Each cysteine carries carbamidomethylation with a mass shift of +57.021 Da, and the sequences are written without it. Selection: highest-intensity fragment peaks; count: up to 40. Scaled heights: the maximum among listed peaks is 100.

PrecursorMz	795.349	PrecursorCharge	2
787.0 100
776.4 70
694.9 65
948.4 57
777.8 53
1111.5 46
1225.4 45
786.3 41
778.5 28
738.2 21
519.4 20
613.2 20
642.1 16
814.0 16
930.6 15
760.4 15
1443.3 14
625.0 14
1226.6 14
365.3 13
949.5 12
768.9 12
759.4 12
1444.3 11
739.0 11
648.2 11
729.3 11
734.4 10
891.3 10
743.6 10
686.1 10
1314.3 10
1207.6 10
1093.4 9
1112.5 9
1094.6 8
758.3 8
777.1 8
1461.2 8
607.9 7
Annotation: 365.3 = b3 | 519.4 = y4 | 613.2 = y10++ | 625.0 = b5-NH3 | 642.1 = b5 | 648.2 = y5 | 694.9 = y11++ | 729.3 = y12-H2O++ | 738.2 = y12++ | 758.3 = y6-H2O | 759.4 = y6-NH3 | 776.4 = y6 | 786.3 = precursor-H2O++ | 814.0 = b7 | 891.3 = y7 | 948.4 = y8 | 949.5 = y8 isotope | 1093.4 = y9-H2O | 1111.5 = y9 | 1112.5 = y9 isotope | 1207.6 = y10-H2O | 1225.4 = y10 | 1314.3 = b11 | 1443.3 = b12 | 1444.3 = b12 isotope
Possible sequences:
1) NSYNYGDQESREK | high, 99%
Mods: none
Backbone bonds with an ion: 11 of 12
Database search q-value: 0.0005
Organism: Trichococcus patagoniensis

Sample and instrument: The biological source of the sample is Trichococcus patagoniensis. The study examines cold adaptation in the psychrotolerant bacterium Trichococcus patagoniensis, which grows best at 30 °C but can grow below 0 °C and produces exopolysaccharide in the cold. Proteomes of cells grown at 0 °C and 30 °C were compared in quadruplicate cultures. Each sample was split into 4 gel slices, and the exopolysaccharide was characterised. The sample: strain: DSM 18806T; material: cells; treatment: growth at 30 °C; extract: French press lysate, in-gel tryptic digest; fraction: gel slice a. Protease for the digest: trypsin. MS instrument: LTQ Orbitrap | fragmentation: CID. The fragment scans are low resolution (about ±0.5 m/z).